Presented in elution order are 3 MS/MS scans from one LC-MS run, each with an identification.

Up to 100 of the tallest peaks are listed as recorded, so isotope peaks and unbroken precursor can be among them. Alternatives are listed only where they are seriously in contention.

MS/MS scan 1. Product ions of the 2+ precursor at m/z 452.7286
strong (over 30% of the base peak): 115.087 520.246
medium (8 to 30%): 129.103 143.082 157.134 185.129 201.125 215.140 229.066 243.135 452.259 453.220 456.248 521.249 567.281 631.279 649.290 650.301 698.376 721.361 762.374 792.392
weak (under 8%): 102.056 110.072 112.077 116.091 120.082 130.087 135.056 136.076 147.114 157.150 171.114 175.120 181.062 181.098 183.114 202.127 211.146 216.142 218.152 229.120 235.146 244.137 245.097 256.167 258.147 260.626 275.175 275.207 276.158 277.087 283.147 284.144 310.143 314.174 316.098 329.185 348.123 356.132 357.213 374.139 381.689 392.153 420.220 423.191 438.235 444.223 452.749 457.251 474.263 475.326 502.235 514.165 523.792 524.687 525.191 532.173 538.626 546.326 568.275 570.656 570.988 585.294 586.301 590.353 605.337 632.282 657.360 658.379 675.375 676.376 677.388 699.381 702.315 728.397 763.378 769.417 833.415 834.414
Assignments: 147.114 y1; 276.158 y2; 423.191 y3; 520.246 y4; 260.626 y4++; 649.290 y5; 762.374 y6; 381.689 y6++; 833.415 y7; 143.082 b2; 256.167 b3; 129.103 y1-H2O; 130.087 y1-NH3; 258.147 y2-H2O; 456.248 y4-CH4SO; 502.235 y4-H2O; 585.294 y5-CH4SO; 631.279 y5-H2O; 698.376 y6-CH4SO; 769.417 y7-CH4SO; 115.087 a2; 157.134 internal AI-CO; 185.129 internal AI; 215.140 internal IE-CO; 243.135 internal IE; 245.097 internal PM(ox); 277.087 internal M(ox)E; 314.174 internal AIE; 356.132 internal EPM(ox)-H2O; 374.139 internal EPM(ox); 102.056 imm E; 116.091 a2 13C; 216.142 internal IE-CO 13C; 244.137 internal IE 13C; 457.251 y4-CH4SO 13C; 521.249 y4 13C; 586.301 y5-CH4SO 13C; 632.282 y5-H2O 13C; 699.381 y6-CH4SO 13C; 763.378 y6 13C; 834.414 y7 13C
Peptide candidates:
1. AAIEPM(ox)EK	99%
Modifications: oxidation on M6; Elemental formula: C38H65N9O14S; Explained intensity: 69%

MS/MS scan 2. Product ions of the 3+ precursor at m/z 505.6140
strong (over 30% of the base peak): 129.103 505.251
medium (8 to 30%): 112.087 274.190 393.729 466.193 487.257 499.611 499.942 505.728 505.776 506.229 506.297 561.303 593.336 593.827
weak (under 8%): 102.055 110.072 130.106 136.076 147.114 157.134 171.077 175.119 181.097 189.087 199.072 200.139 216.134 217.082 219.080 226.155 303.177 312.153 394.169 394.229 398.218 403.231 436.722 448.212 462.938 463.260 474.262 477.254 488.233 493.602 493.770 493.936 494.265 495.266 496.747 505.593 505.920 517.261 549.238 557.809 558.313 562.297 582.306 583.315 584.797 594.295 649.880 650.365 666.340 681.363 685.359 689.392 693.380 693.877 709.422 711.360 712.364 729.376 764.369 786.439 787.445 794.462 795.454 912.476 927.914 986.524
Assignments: 175.119 y1; 274.190 y2; 403.231 y3; 474.262 y4; 561.303 y5; 689.392 y6; 786.439 y7; 393.729 y7++; 986.524 y9; 493.770 y9++; 557.809 y10++; 593.336 y11++; 649.880 y12++; 693.380 y13++; 217.082 b2; 729.376 b7; 199.072 b2-H2O; 312.153 b3-H2O; 711.360 b7-H2O; 102.055 a1; 189.087 a2; 499.611 precursor-H2O+++; 200.139 internal AK; 216.134 internal KS; 226.155 internal PK; 112.087 imm R-NH3; 394.229 y7++ 13C; 499.942 precursor-H2O+++ 13C; 558.313 y10++ 13C; 693.877 y13++ 13C; 712.364 b7-H2O 13C; 787.445 y7 13C
Peptide candidates:
1. ESIAKAEPKSAEVR	99%
Modifications: none; Elemental formula: C64H111N19O23; Explained intensity: 38%

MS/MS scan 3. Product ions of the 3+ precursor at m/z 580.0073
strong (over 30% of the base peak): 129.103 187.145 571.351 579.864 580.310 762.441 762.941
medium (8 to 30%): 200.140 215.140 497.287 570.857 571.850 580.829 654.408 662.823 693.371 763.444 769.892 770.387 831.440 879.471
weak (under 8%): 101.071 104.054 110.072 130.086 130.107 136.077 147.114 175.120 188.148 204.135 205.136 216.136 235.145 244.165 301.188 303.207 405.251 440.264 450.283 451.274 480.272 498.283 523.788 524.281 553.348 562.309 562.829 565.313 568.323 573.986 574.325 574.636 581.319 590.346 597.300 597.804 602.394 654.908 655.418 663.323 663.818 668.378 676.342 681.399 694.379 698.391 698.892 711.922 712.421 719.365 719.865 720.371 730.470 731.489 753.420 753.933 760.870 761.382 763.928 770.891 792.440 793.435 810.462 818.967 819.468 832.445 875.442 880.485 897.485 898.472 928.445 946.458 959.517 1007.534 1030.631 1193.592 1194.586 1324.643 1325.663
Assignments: 147.114 y1; 602.394 y5; 730.470 y6; 654.408 y12++; 711.922 y13++; 762.441 y14++; 818.967 y15++; 215.140 b2; 129.103 y1-H2O; 130.086 y1-NH3; 753.420 y14-H2O++; 753.933 y14-NH3++; 810.462 y15-NH3++; 187.145 a2; 580.310 internal PLPGQS; 101.071 imm Q; 130.107 y1-H2O 13C; 188.148 a2 13C; 654.908 y12++ 13C; 712.421 y13++ 13C; 762.941 y14++ 13C; 763.444 y14++ 13C2; 819.468 y15++ 13C
Peptide candidates:
1. TLTDGRPLPGQSIVRK	99%
Modifications: none; Elemental formula: C75H132N24O23; Explained intensity: 45%
Likely also present: AKTIMGEQSVQDFRK, 3+, precursor 579.98. Ions: 200.140 b2; 301.188 b3; 450.283 y3; 565.313 y4; 693.371 y5; 792.440 y6; 879.471 y7; 1007.534 y8; 1193.592 y10; 1324.643 y11

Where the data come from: Sample from Acididesulfobacillus acetoxydans. Experimental condition: strain: DSM 29876; material: cells; medium: anoxic basal medium with glycerol and yeast extract; time: mid-exponential phase; treatment: sulfate as electron acceptor (20 mM sulfate). Digestion enzyme: trypsin. The mass spectrometer used was Orbitrap Exploris 480, with HCD as the fragmentation method.